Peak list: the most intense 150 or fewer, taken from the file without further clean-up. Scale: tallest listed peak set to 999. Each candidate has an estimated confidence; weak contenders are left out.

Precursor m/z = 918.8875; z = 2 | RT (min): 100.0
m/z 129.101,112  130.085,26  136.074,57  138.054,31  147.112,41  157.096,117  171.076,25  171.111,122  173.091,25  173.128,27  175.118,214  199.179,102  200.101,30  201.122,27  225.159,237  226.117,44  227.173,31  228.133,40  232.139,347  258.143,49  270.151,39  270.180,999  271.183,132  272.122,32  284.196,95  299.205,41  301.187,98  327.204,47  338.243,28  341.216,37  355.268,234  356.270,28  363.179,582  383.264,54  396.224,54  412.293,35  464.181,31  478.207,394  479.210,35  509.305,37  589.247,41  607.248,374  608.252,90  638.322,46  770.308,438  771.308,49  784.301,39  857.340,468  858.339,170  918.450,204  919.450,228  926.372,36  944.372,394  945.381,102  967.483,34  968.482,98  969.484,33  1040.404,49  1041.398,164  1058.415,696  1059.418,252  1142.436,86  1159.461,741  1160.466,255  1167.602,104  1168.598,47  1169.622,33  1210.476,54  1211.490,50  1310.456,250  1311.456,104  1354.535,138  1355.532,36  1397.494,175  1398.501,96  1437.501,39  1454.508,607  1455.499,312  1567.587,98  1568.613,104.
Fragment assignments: y1 +R at 175.118, y2 +G at 232.139, y3 +M at 363.179, y4 +D at 478.207, y5 +E at 607.248, y6 +Y at 770.308, y7 +S at 857.340, y8 +S at 944.372, y9 +N at 1058.415, y10 +T at 1159.461, y11 +C(triox) at 1310.456, y12 +S at 1397.494, y13 +G at 1454.508, y14 +I at 1567.587, y14++ at 784.301, b2 +VG at 157.096, b3 +L at 270.180, b4 +I at 383.264, y8-NH3++ at 464.181, y9-H2O at 1040.404, y9-NH3 at 1041.398, y10-NH3 at 1142.436, b6-H2O at 509.305, a2 at 129.101, a4 at 355.268, internal GL at 171.111, internal LI-CO at 199.179, internal LI at 227.173, internal IGS at 258.143, internal GLI at 284.196, internal GLIG at 341.216, Y immonium at 136.074, b3 M+1 at 271.183, a4 M+1 at 356.270, y4 M+1 at 479.210, y5 M+1 at 608.252, y6 M+1 at 771.308, y7 M+1 at 858.339, y8 M+1 at 945.381, y9 M+1 at 1059.418, y10 M+1 at 1160.466, y11 M+1 at 1311.456, y12 M+1 at 1398.501, y13 M+1 at 1455.499
Putative peptide: VGLIGSC(triox)TNSSYEDMGR (prob. 0.90)
Theoretical neutral mass: 1835.7666 Da
Share of listed intensity explained: 81%
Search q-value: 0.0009
Neutral mass: 1835.760 Da
Order not fixed by the main ion series: V1-G2

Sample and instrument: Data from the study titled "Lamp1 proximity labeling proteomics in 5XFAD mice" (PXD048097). Taxonomy: Mus musculus. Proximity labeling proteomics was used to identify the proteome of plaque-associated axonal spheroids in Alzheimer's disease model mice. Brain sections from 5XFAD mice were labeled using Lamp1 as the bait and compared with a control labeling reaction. The protein sample was treated with trypsin for digestion. The instrument was Q Exactive, and the fragmentation method was HCD.